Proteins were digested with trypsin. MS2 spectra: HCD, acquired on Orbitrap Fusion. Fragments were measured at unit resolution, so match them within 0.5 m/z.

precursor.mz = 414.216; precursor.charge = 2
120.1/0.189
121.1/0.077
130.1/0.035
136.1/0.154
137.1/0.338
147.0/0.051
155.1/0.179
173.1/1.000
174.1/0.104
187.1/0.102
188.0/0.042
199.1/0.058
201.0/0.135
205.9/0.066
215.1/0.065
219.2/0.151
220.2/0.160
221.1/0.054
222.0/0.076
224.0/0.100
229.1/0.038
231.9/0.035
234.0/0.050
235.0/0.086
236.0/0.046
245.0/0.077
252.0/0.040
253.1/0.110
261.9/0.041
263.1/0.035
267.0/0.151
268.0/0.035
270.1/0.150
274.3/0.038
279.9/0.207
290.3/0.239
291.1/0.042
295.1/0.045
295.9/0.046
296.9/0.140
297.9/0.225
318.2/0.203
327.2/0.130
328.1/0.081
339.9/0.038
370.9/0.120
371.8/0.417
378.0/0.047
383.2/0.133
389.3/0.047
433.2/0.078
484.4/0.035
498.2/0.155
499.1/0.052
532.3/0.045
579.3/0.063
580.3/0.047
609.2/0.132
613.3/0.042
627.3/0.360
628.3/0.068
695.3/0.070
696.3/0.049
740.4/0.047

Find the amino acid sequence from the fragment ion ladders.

Converting the precursor at m/z 414.216 (2+) to neutral mass gives 826.417 Da.

Starting from water plus a proton (19.018), the y series reads from the C-terminus:
y ion 155.1: +136.1 = residues left unassigned
y ion 270.1: +115.0 = D
y ion 383.2: +113.1 = L/I
y ion 498.2: +115.0 = D
y ion 627.3: +129.1 = E
y ion 740.4: +113.1 = L/I
Remaining mass between the last y ion and MH+: 87.0 = S

Reading, N- to C-terminus: SLEDLD[gap 136.1] (unresolved stretches are given as masses). Leu and Ile weigh the same, so both are written L.

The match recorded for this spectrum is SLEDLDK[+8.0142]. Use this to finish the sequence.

K[+8.0142] weighs 136.109, for the gap of 136.1.
The peptide's calculated mass is 826.416 Da.

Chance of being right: 0.85
Not ruled out: SIEDIDK[+8.0142] (prob. 0.10)
Ions assigned (first sequence): 173.1 is a2 | 627.3 is y5 | 137.1 is y1-18 | 155.1 is y1 | 498.2 is y4 | 270.1 is y2 | 201.0 is b2 | 383.2 is y3 | 609.2 is y5-18 | 370.9 is y6^2 | 253.1 is y2-17 | 628.3 is y5 isotope | 499.1 is y4 isotope | 740.4 is y6